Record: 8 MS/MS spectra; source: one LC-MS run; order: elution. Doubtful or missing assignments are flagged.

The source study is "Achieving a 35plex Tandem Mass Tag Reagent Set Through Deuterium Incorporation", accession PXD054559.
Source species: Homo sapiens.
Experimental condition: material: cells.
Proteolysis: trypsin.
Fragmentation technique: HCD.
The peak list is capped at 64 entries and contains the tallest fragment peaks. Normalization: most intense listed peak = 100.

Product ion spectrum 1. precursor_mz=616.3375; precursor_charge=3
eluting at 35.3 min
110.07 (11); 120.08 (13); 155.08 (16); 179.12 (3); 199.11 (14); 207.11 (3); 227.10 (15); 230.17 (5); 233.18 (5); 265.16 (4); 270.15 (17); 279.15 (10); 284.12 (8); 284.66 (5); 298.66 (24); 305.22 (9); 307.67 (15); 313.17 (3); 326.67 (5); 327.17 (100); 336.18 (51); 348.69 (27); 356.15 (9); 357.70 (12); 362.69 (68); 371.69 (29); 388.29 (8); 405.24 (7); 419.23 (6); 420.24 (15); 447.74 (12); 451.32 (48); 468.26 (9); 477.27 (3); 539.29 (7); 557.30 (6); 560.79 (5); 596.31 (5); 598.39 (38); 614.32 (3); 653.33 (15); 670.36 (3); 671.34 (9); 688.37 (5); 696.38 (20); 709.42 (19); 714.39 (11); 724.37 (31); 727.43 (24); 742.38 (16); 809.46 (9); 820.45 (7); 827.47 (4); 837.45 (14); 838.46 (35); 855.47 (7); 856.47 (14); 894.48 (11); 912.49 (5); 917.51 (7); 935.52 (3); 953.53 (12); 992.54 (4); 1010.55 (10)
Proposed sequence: no reliable match

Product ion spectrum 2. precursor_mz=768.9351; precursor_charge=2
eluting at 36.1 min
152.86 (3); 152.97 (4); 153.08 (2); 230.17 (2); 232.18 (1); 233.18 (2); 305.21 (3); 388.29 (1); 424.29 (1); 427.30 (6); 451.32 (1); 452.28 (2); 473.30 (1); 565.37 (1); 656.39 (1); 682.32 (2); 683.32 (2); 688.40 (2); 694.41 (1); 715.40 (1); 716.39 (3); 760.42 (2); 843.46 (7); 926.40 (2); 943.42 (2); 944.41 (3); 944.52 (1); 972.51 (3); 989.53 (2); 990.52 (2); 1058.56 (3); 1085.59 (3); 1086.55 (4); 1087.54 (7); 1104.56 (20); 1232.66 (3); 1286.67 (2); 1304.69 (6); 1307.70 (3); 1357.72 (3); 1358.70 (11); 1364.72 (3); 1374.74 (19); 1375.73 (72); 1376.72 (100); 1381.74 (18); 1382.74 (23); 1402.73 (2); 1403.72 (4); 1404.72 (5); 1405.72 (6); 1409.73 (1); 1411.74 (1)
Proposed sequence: none found

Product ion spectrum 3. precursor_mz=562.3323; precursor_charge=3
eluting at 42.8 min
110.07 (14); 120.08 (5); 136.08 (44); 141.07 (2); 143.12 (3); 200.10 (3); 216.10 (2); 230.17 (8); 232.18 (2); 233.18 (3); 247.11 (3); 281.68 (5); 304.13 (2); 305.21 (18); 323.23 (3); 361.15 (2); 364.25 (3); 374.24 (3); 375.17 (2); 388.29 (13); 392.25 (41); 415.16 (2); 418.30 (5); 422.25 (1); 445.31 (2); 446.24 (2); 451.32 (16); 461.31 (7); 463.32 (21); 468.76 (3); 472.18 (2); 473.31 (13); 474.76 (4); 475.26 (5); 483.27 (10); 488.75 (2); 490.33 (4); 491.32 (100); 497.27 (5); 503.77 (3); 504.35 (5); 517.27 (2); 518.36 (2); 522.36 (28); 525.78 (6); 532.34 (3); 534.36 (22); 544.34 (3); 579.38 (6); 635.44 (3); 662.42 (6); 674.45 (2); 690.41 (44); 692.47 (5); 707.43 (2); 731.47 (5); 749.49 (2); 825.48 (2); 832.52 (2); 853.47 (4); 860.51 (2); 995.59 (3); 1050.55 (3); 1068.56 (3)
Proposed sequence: (tmtpro)-SVAQYT(-h2o)GGIAK(tmtpro) (0.90)
Calculated mass: 1683.9805 Da
Error: -3.2 ppm
Matched intensity: 73%
Bond coverage: 9 of 10
Order not shown by the fragments: A3-Q4
Marked peaks: 136.08 immonium Y, 141.07 int. T(-h2o)G, 200.10 int. AQ, 247.11 int. YT(-h2o), 304.13 int. YT(-h2o)G, 305.21 tag ion, 361.15 int. YT(-h2o)GG, 364.25 a1, 375.17 int. QYT(-h2o), 392.25 b1, 451.32 y1, 463.32 a2, 473.31 b2-H2O, 491.32 b2, 504.35 y2-H2O, 522.36 y2, 534.36 a3, 544.34 b3-H2O, 635.44 y3, 662.42 a4, 674.45 y4-H2O, 690.41 b4, 692.47 y4, 749.49 y5, 825.48 a5, 832.52 y6, 853.47 b5, 995.59 y7, 1050.55 b8

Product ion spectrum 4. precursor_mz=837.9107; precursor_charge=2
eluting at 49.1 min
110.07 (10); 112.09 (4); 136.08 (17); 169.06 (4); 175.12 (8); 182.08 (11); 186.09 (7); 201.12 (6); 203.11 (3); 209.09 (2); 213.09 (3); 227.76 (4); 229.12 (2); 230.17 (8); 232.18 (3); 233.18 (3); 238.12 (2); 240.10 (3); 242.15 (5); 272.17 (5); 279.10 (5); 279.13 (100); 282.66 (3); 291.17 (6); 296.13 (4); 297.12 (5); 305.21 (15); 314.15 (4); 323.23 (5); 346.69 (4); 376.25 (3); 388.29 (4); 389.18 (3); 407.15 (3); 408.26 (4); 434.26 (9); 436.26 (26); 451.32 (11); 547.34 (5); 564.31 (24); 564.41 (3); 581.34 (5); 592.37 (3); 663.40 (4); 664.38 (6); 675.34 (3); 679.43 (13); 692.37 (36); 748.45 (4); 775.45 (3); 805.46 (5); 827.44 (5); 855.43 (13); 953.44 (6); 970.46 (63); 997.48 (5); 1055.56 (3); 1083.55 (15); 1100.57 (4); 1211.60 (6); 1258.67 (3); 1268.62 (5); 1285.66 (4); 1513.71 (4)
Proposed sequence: (tmtpro)-MQQYDLQGQPY (0.99)
Calculated mass: 1673.8044 Da
Error: +1.5 ppm
Matched intensity: 68%
Bond coverage: 10 of 10
Order not shown by the fragments: none
Marked peaks: 136.08 immonium Y, 182.08 y1, 186.09 int. QG, 201.12 int. DL-CO, 229.12 int. DL, 242.15 int. LQ, 279.10 int. YD, 279.13 y2, 305.21 tag ion, 314.15 int. QGQ, 389.18 y3-H2O, 407.15 int. QYD, 408.26 a1, 436.26 b1, 564.31 b2, 664.38 a3, 675.34 b3-NH3, 692.37 b3, 827.44 a4, 855.43 b4, 953.44 b5-NH3, 970.46 b5, 1083.55 b6, 1211.60 b7, 1268.62 b8

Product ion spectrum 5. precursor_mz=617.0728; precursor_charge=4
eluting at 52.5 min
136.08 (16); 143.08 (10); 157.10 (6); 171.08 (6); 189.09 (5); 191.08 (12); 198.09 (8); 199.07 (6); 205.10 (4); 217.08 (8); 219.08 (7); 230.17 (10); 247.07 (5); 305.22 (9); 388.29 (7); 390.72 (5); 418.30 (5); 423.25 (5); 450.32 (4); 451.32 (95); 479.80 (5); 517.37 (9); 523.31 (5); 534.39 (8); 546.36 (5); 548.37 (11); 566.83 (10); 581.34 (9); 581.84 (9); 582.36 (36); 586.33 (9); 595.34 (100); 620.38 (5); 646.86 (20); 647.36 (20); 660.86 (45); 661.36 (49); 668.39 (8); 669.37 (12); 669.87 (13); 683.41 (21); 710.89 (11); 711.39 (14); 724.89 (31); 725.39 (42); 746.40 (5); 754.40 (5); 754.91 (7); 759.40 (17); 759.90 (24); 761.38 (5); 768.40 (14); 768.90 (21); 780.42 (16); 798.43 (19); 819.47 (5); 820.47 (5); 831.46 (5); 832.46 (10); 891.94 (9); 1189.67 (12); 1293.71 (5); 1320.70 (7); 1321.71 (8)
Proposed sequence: (tmtpro)-GRPMVISSGMQSMDTMK(tmtpro) isolated at M+1 (0.99)
Calculated mass: 2463.2603 Da
Matched intensity: 69%
Bond coverage: 12 of 16
Order not shown by the fragments: G1-V5
Marked peaks: 189.09 int. DT-CO, 191.08 int. SM-CO, 199.07 int. DT-H2O, 217.08 int. DT, 219.08 int. SM, 247.07 int. MD, 305.22 tag ion, 390.72 y4-H2O++, 423.25 b5++, 451.32 y1, 479.80 b6++, 523.31 b7++, 566.83 b8++, 582.36 y2, 586.33 b9-H2O++, 595.34 b9++, 660.86 b10++, 661.36 b10++ M+1, 683.41 y3, 724.89 b11++, 725.39 b11++ M+1, 759.40 b12-H2O++, 759.90 b12-H2O++ M+1, 768.40 b12++, 768.90 b12++ M+1, 780.42 y4-H2O, 798.43 y4, 1189.67 b9, 1320.70 b10, 1321.71 b10 M+1

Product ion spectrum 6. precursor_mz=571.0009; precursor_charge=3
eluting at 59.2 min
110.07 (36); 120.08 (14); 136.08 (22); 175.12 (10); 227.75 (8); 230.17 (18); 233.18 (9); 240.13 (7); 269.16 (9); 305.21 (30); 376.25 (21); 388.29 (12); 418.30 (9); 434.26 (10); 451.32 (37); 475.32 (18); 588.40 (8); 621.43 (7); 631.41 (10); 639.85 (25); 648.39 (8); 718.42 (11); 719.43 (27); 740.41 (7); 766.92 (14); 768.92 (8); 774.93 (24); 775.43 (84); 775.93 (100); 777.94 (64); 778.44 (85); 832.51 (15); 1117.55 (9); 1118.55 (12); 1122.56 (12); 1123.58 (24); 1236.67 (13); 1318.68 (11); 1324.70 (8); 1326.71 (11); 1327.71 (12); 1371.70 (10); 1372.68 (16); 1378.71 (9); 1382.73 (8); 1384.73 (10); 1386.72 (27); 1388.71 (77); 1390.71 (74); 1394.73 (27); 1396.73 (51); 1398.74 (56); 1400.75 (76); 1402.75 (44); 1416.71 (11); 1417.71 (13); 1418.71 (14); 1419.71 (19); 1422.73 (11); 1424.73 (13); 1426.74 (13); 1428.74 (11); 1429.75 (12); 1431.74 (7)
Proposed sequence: (tmtpro)-AVISYTEGLK(tmtpro), carrying a sodium ion in place of a proton (+21.982 Da) at an undetermined site (0.30)
Marked peaks: 136.08 immonium Y, 305.21 tag ion, 376.25 b1, 451.32 y1, 475.32 b2, 588.40 b3, 621.43 y3, 1236.67 y8

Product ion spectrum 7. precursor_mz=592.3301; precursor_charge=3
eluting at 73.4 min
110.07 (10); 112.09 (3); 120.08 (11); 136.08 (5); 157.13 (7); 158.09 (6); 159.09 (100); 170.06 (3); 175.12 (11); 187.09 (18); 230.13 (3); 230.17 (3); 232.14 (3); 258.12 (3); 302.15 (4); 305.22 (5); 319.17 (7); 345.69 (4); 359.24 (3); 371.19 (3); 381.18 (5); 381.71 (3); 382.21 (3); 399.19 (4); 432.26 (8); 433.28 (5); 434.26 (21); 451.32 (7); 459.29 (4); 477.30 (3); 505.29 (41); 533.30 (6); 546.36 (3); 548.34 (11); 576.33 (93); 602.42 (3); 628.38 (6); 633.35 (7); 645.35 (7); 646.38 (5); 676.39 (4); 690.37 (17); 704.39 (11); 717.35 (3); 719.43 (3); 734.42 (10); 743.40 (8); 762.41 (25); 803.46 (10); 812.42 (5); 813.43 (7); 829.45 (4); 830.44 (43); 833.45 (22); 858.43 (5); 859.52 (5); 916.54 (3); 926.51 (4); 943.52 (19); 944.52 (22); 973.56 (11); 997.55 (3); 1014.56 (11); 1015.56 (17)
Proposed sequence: no peptide assigned

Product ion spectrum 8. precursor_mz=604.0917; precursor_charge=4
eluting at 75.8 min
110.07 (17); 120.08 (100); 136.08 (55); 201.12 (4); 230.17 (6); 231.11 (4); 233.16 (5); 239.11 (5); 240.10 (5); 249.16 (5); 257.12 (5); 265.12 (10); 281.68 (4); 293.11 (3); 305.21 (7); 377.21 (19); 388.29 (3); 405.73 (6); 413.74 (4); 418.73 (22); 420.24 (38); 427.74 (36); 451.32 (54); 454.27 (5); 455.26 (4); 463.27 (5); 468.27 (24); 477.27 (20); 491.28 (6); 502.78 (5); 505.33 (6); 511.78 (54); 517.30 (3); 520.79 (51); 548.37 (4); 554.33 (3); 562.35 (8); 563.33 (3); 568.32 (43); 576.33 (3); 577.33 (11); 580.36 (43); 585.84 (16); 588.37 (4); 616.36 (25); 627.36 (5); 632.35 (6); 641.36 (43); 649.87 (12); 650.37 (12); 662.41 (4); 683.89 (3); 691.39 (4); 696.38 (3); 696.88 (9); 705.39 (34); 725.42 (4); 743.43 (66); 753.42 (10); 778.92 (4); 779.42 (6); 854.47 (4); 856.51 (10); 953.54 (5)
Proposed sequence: (tmtpro)-DPVHTVSLQQFIYEK(tmtpro) isolated at M+1 (0.99)
Calculated mass: 2411.3346 Da
Matched intensity: 86%
Bond coverage: 14 of 14
Order not shown by the fragments: none
Marked peaks: 110.07 immonium H, 120.08 immonium F, 136.08 immonium Y, 201.12 int. TV, 239.11 int. HT, 257.12 int. QQ, 265.12 int. YE-CO, 281.68 y2-H2O++, 293.11 int. YE, 305.21 tag ion, 377.21 b4++, 418.73 b5-H2O++, 420.24 b1, 427.74 b5++, 451.32 y1, 468.27 b6-H2O++, 477.27 b6++, 511.78 b7-H2O++, 517.30 b2, 520.79 b7++, 562.35 y2-H2O, 563.33 y2-NH3, 568.32 b8-H2O++, 577.33 b8++, 580.36 y2, 588.37 a3, 616.36 b3, 632.35 b9-H2O++, 641.36 b9++, 696.38 b10-H2O++, 696.88 b10-NH3++, 705.39 b10++, 725.42 y3-H2O, 743.43 y3, 753.42 b4, 778.92 b11++, 779.42 b11++ M+1, 854.47 b5, 856.51 y4, 953.54 b6